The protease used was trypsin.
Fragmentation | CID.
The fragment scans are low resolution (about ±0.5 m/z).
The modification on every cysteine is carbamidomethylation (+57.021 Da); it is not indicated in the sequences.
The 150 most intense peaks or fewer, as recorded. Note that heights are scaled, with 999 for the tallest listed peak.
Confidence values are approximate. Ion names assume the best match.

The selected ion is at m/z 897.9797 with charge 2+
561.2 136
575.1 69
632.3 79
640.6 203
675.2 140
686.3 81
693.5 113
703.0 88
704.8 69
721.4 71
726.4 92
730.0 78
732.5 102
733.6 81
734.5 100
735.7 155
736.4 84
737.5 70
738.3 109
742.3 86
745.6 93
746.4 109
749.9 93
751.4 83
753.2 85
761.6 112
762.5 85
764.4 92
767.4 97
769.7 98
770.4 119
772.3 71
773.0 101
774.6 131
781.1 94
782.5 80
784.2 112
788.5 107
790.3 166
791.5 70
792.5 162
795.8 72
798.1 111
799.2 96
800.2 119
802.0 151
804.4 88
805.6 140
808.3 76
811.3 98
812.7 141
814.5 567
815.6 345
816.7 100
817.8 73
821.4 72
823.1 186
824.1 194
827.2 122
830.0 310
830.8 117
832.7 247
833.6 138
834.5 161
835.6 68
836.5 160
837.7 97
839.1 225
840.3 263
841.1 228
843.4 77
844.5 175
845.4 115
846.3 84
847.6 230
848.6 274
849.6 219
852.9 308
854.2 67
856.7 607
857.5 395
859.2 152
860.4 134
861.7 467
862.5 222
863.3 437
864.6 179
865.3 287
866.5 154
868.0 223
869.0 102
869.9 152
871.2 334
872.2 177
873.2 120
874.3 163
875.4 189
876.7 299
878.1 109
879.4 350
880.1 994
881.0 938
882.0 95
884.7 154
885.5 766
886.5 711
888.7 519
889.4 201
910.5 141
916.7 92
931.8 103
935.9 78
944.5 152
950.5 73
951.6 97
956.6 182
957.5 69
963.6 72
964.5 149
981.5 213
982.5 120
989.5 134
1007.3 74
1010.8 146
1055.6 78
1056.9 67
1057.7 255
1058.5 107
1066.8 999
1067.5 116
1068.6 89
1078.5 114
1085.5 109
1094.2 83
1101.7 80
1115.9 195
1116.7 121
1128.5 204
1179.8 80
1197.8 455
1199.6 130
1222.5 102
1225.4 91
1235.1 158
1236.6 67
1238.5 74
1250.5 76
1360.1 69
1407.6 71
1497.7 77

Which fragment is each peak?
561.2: y(4)+; 814.5: y(7)+ +PGV; 885.5: y(8)+ +A; 956.6: y(9)+ +A; 1057.7: y(10)+ +T; 1199.6: y(12)+ +AA; 738.3: b(8)+; 910.5: b(10)+ +TA; 981.5: b(11)+ +A; 1078.5: b(12)+ +P; 721.4: b(8)-NH3+; 821.4: b(9)-H2O+; 963.6: b(11)-H2O+; 964.5: b(11)-NH3+; 888.7: precursor-H2O++; 815.6: y(7)+ iso1; 957.5: y(9)+ iso1; 982.5: b(11)+ iso1; 1058.5: y(10)+ iso1

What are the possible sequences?
NPSPLSAATAAPGVCLLR (prob. 0.99)

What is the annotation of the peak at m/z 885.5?
Ion y(8)+ is the peak at m/z 885.5: the last 8 residues (APGVCLLR), charge 1+.

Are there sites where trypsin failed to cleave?
No.

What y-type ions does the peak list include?
y4, y7, y8, y9, y10 and y12.